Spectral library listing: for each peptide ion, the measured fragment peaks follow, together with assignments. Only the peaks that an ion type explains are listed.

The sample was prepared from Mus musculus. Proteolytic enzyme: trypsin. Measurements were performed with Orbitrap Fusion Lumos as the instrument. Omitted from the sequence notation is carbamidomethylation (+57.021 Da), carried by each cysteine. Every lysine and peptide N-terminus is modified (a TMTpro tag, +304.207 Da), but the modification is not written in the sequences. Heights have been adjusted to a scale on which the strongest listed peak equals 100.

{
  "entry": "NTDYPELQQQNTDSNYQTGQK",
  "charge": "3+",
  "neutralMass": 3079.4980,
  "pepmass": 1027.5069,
  "ms2": [
  {"mz": 136.08, "I": 12, "ion": "Imm-Y"},
  {"mz": 305.21, "I": 100, "ion": "intact tag"},
  {"mz": 451.32, "I": 47, "ion": "y1"},
  {"mz": 520.30, "I": 9, "ion": "b2"},
  {"mz": 562.35, "I": 14, "ion": "y2-17"},
  {"mz": 579.38, "I": 15, "ion": "y2"},
  {"mz": 619.37, "I": 24, "ion": "y3-17"},
  {"mz": 635.33, "I": 95, "ion": "b3"},
  {"mz": 636.40, "I": 33, "ion": "y3"},
  {"mz": 737.45, "I": 38, "ion": "y4"},
  {"mz": 770.40, "I": 24, "ion": "a4"},
  {"mz": 798.39, "I": 100, "ion": "b4"},
  {"mz": 848.48, "I": 14, "ion": "y5-17"},
  {"mz": 1024.49, "I": 58, "ion": "b6"},
  {"mz": 1137.57, "I": 19, "ion": "b7"},
  {"mz": 1265.63, "I": 13, "ion": "b8"}
]
}
Confidence: 0.99